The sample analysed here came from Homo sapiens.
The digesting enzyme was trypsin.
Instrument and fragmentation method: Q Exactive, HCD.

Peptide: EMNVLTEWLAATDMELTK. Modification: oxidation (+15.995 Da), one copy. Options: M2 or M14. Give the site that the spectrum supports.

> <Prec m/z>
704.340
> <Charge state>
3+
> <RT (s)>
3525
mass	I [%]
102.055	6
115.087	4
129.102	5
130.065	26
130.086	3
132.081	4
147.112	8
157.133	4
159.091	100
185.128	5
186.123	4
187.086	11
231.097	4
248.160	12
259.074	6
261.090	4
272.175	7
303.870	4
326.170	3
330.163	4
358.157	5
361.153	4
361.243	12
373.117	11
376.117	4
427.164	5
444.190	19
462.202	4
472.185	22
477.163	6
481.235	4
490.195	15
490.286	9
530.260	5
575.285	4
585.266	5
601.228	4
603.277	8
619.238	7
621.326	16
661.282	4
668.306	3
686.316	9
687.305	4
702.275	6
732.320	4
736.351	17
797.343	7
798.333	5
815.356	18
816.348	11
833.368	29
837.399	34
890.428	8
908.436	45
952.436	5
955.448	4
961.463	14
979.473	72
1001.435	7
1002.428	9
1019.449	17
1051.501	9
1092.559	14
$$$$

Fits M2, not M14: y7+ at 837.399, y8+ at 908.436 and y9+ at 979.473. Position of the modification: M2. Written out: EM(ox)NVLTEWLAATDMELTK.

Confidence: confident
Explained peaks: {"147.112": "y1+ +K", "248.160": "y2+ +T", "361.243": "y3+ +L", "490.286": "y4+ +E", "621.326": "y5+ +M", "736.351": "y6+ +D", "837.399": "y7+ +T", "908.436": "y8+ +A", "979.473": "y9+ +A", "1092.559": "y10+ +L", "490.195": "b4+", "603.277": "b5+ +L", "833.368": "b7+ +TE", "1019.449": "b8+ +W", "129.102": "y1-H2O+", "130.086": "y1-NH3+", "890.428": "y8-H2O+", "961.463": "y9-H2O+", "481.235": "y9-H2O++", "259.074": "b2-H2O+", "373.117": "b3-H2O+", "472.185": "b4-H2O+", "585.266": "b5-H2O+", "686.316": "b6-H2O+", "687.305": "b6-NH3+", "815.356": "b7-H2O+", "816.348": "b7-NH3+", "955.448": "b8-CH4SO+", "1001.435": "b8-H2O+", "1002.428": "b8-NH3+", "102.055": "a1+", "462.202": "a4+", "575.285": "a5+", "157.133": "int(LA-CO)", "185.128": "int(LA)", "231.097": "int(TE)", "261.090": "int(ME)", "361.153": "int(M(ox)NV)", "376.117": "int(DME)", "477.163": "int(TDME)", "530.260": "int(LTEW)", "159.091": "imm(W)"}